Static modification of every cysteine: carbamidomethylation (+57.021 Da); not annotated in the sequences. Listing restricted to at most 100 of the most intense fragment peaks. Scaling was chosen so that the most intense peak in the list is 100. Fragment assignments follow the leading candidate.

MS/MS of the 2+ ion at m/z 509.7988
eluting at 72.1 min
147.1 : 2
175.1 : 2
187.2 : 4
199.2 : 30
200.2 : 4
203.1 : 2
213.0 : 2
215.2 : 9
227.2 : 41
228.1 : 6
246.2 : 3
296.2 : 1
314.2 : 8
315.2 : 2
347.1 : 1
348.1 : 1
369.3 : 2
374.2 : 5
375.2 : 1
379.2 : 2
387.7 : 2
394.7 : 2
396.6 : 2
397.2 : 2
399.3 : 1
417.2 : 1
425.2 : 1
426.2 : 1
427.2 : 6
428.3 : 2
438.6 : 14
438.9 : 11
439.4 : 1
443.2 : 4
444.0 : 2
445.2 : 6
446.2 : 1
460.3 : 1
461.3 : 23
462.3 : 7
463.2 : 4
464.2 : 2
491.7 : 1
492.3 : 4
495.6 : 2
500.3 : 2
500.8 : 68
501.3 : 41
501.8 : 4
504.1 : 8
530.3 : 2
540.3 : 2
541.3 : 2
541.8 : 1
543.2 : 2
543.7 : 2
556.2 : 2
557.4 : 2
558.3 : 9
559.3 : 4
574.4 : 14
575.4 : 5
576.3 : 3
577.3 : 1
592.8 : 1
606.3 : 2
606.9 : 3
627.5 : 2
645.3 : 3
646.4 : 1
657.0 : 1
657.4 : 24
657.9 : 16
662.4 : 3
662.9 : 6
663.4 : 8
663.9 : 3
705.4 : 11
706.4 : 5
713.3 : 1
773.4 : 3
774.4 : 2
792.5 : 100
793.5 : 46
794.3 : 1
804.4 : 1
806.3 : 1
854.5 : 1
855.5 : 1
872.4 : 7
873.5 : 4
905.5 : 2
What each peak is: a(2) at 199.2; b(2) at 227.2; y(2) at 246.2; b(3) at 314.2; y(3) at 374.2; y(3) iso1 at 375.2; b(4)-H2O at 427.2; b(4)-H2O iso1 at 428.3; y(4)-H2O at 443.2; b(4) at 445.2; b(4) iso1 at 446.2; y(4) at 461.3; y(4) iso1 at 462.3; p-H2O^2+ at 500.8; a(5) at 530.3; b(5)-H2O at 540.3; y(5)-NH3 at 557.4; b(5) at 558.3; b(5) iso1 at 559.3; y(5) at 574.4; y(5) iso1 at 575.4; b(6) at 645.3; b(6) iso1 at 646.4; y(6) at 705.4; y(6) iso1 at 706.4; b(7) at 773.4; y(7) at 792.5; y(7) iso1 at 793.5; b(8) at 872.4; b(8) iso1 at 873.5; y(8) at 905.5
Leading candidate: LLSMISQVK (confidence 99%)
Modified residues: none; Intensity explained: 64%; Backbone bonds with an ion: 8 of 8; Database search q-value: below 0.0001; Protein: Farnesyl pyrophosphate synthase (AB1Y20_001521, A0AB34KC95); Residues whose order the peaks leave open: none

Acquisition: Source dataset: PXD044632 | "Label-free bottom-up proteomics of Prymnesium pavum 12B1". Species of origin: Prymnesium parvum. Digestion of the proteins employed trypsin. Instrument = Orbitrap Fusion; fragmentation = CID. Fragments were measured at unit resolution, so match them within 0.5 m/z.